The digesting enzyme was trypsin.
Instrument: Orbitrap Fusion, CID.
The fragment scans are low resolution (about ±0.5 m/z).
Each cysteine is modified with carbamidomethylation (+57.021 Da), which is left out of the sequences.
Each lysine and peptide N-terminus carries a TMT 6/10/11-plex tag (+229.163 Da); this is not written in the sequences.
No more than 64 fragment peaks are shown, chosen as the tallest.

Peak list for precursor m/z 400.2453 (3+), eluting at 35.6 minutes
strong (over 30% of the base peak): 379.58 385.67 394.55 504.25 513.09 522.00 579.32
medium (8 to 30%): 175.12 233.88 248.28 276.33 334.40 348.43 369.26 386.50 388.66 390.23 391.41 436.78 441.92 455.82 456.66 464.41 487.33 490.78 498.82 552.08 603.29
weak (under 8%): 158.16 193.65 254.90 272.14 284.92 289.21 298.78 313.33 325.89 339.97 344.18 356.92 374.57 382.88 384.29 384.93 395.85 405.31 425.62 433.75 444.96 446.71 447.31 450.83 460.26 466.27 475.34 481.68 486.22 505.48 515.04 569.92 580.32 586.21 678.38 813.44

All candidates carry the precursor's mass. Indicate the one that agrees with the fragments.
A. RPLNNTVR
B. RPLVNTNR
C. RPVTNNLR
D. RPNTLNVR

The answer is B. Per candidate, the matched b and y ions number 7 for A, 13 for B, 6 for C and 7 for D.

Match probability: 0.99
Annotation:
* 175.12 = y1
* 193.65 = b1²⁺
* 272.14 = y2-NH3
* 289.21 = y2
* 348.43 = b4²⁺
* 390.23 = y3
* 394.55 = precursor-H2O³⁺
* 405.31 = b5²⁺
* 455.82 = b6²⁺
* 466.27 = b2-NH3
* 486.22 = y4-H2O
* 504.25 = y4
* 513.09 = b7²⁺
* 603.29 = y5
* 813.44 = y7